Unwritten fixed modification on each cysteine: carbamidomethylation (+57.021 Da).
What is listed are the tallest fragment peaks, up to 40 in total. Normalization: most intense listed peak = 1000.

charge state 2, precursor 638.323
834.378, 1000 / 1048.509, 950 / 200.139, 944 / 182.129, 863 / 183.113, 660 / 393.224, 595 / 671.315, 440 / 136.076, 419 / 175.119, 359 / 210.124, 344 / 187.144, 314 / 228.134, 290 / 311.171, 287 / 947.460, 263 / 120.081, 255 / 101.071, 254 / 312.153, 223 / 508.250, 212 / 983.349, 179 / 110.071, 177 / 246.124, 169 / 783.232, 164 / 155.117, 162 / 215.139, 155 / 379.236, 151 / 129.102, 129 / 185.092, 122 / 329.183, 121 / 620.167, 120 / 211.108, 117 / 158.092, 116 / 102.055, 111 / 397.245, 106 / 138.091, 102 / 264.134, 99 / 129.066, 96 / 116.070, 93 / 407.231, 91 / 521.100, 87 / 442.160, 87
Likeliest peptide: QVTIYYDFAR
Match probability: 0.99
Close rivals: n/a
PTMs: none
Molecular formula: C60H86N14O17
Calculated monoisotopic mass: 1274.6295 Da
Matched intensity: 68%
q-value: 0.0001
Neutral mass: 1274.631 Da
Order not shown by the fragments: Q1-V2, F8-A9
Fragment assignments: 175.119 -> y1+ | 393.224 -> y3+ | 508.250 -> y4+ | 671.315 -> y5+ | 834.378 -> y6+ | 947.460 -> y7+ | 1048.509 -> y8+ | 228.134 -> b2+ | 329.183 -> b3+ | 158.092 -> y1-NH3+ | 210.124 -> b2-H2O+ | 211.108 -> b2-NH3+ | 311.171 -> b3-H2O+ | 312.153 -> b3-NH3+ | 101.071 -> a1+ | 200.139 -> a2+ | 187.144 -> TI-CO internal | 215.139 -> TI internal | 442.160 -> YYD internal | 120.081 -> F immonium | 136.076 -> Y immonium

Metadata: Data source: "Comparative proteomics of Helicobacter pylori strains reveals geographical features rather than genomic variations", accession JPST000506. Sample details: organism: Helicobacter pylori. The enzyme used for digestion was trypsin.